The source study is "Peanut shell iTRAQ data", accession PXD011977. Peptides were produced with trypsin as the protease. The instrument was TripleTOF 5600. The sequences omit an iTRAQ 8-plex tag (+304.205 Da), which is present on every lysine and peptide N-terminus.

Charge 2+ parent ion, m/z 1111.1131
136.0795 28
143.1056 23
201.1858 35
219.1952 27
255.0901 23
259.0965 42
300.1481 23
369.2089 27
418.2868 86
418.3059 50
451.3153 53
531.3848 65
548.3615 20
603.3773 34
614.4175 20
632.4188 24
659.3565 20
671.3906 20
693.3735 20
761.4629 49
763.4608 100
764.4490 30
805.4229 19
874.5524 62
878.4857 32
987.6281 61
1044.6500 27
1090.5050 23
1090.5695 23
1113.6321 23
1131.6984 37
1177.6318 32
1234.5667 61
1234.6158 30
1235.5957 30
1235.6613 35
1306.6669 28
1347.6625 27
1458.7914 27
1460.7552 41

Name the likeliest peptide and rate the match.
1) LITELIGSPDDASLGFLR	99%

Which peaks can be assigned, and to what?
- b2, 531.3848
- b3-H2O, 614.4175
- b3, 632.4188
- b4, 761.4629
- y7, 763.4608
- b5, 874.5524
- y8, 878.4857
- b6, 987.6281
- b7, 1044.6500
- y10, 1090.5695
- b8, 1131.6984
- y12, 1234.6158
- b11, 1458.7914
- y14, 1460.7552

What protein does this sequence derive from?
Mitogen-activated protein kinase (Ahy_A03g012678, A0A445DTV6), residues 271 to 288; number of other genes with the same peptide: 4.

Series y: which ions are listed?
y7, y8, y10, y12 and y14.

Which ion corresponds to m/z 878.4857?
m/z 878.4857 is labelled y8, which refers to the last 8 residues (DASLGFLR), charge 1+.

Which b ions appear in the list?
b2, b3, b4, b5, b6, b7, b8 and b11.